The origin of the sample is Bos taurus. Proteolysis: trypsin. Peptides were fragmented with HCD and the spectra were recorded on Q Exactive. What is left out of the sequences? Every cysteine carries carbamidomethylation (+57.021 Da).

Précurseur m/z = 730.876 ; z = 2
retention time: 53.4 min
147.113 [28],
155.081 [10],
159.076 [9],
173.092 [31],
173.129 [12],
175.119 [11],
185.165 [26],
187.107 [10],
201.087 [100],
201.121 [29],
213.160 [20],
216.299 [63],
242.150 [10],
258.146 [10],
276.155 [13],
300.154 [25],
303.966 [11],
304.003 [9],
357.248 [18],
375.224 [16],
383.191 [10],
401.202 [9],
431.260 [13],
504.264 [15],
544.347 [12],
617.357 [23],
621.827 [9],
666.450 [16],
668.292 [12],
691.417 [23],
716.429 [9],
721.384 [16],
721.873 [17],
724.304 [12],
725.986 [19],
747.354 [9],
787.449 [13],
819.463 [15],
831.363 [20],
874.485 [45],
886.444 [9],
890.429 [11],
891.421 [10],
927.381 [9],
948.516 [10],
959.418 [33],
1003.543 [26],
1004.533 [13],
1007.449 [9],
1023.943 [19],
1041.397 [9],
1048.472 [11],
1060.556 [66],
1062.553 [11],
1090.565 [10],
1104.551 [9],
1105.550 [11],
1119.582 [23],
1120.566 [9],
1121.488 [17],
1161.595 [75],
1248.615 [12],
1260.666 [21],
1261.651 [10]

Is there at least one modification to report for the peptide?
Negative.

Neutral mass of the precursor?
Neutral mass = 2 × (m/z − 1.00728) = 1459.737 Da.

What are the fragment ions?
- 147.113: y1
- 276.155: y2
- 375.224: y3
- 504.264: y4
- 617.357: y5
- 716.429: y6
- 787.449: y7
- 874.485: y8
- 1003.543: y9
- 1060.556: y10
- 1161.595: y11
- 1260.666: y12
- 201.087: b2
- 300.154: b3
- 401.202: b4
- 258.146: y2-H2O
- 621.827: y12-H2O²⁺
- 383.191: b4-H2O
- 173.092: a2
- 721.873: parent-H2O²⁺
- 159.076: int(TG)
- 173.129: int(VT-CO)
- 185.165: int(VL-CO)
- 201.121: int(VT)
- 213.160: int(VL)

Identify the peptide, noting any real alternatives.
AEVTGESAVLEVEK - high

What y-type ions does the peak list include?
y1, y2, y3, y4, y5, y6, y7, y8, y9, y10, y11 and y12.

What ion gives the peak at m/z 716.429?
m/z 716.429 is due to y6, that is, the last 6 residues (VLEVEK), charge 1+.

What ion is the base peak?
Ion: b2. m/z: 201.087. Corresponds to the first 2 residues (AE), charge 1+.